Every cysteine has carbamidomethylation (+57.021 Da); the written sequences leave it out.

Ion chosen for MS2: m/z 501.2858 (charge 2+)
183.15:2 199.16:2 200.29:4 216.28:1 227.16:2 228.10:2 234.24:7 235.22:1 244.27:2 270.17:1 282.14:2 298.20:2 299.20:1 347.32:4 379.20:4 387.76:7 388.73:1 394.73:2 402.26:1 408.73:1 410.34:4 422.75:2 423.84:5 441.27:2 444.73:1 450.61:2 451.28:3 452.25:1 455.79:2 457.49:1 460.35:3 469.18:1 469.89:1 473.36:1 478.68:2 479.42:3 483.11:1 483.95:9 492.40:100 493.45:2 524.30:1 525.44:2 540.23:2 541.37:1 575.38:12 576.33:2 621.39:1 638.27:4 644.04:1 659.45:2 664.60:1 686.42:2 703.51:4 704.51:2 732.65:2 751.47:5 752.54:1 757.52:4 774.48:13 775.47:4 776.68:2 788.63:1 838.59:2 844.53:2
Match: QVAQDLISK, very strong
Monoisotopic mass: 1000.5553 Da | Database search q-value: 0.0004 | Measured neutral mass: 1000.557 Da | Residues whose order the peaks leave open: Q1-V2, S8-K9
Fragment ions: 492.40 is parent-H2O^2+, 774.48 is y7, 575.38 is y5, 387.76 is y7^2+, 234.24 is y2, 751.47 is b7-NH3, 775.47 is y7 13C, 410.34 is b4-NH3, 703.51 is y6, 347.32 is y3, 200.29 is a2, 757.52 is y7-NH3, 460.35 is y4, 228.10 is b2, 576.33 is y5 13C, 686.42 is y6-NH3, 704.51 is y6 13C, 752.54 is b7-NH3 13C

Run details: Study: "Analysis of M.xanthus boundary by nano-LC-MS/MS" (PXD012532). The specimen is from Myxococcus xanthus DK 1622. Proteomics of Myxococcus xanthus colony boundaries formed between wild-type DK1622 and the incompatible immunity mutant ΔMXAN_0049 on agar plates. Cells from the boundary zone are compared with cells from non-boundary interaction zones (DK1622 against DK1622 and ΔMXAN_0049 against ΔMXAN_0049), with three biological replicates each. The sample: strain: DK1622; material: colony cells from interaction zone; medium: CTT agar (1.5%); pairing: wild type with wild type (non-boundary); genotype: wild type. Protein cleavage by trypsin. Which instrument and fragmentation? LTQ Orbitrap Velos and CID. Low-resolution MS/MS; allow 0.5 m/z on fragment masses.